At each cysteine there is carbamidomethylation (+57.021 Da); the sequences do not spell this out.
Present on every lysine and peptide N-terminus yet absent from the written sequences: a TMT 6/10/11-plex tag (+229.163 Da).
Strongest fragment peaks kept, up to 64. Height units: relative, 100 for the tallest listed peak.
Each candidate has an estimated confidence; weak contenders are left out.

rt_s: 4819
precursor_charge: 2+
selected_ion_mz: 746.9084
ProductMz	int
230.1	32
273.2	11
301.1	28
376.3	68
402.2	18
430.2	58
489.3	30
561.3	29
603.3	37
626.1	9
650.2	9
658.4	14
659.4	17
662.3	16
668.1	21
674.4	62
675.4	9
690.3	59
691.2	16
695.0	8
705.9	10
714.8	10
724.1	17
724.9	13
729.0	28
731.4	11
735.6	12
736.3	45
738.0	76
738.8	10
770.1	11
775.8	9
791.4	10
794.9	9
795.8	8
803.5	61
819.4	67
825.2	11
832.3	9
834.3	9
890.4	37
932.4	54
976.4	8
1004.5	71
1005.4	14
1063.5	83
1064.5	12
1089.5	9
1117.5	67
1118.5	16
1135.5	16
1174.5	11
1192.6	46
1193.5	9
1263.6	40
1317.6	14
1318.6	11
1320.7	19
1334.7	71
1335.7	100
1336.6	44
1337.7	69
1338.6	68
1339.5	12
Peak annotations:
376.3 → y(1) +K
489.3 → y(2) +I
603.3 → y(3) +N
674.4 → y(4) +A
803.5 → y(5) +E
932.4 → y(6) +E
1063.5 → y(7) +M
1192.6 → y(8) +E
301.1 → b(1) +A
430.2 → b(2) +E
561.3 → b(3) +M
690.3 → b(4) +E
819.4 → b(5) +E
890.4 → b(6) +A
1004.5 → b(7) +N
1117.5 → b(8) +I
1174.5 → y(8)-H2O
273.2 → a(1)
402.2 → a(2)
662.3 → a(4)
976.4 → a(7)
1089.5 → a(8)
738.0 → p-H2O 2+
675.4 → y(4) M+1
691.2 → b(4) M+1
1005.4 → b(7) M+1
1064.5 → y(7) M+1
1118.5 → b(8) M+1
1193.5 → y(8) M+1
Putative peptide: AEMEEANIK
ID confidence: very strong
Mods: only the fixed ones
Elemental formula: C58[13C]8H111N13[15N]2O21S
Error: +0.9 ppm
Intensity explained: 57%
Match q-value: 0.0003
Precursor neutral mass: 1491.802 Da
Residues the ladder does not order: none

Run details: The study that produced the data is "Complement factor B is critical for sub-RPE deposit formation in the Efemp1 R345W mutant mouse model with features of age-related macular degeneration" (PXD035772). The origin of the sample is Mus musculus. The proteins were cleaved with trypsin. Spectra were recorded on Orbitrap Fusion Lumos using CID fragmentation. Fragment m/z values are accurate only to about 0.5.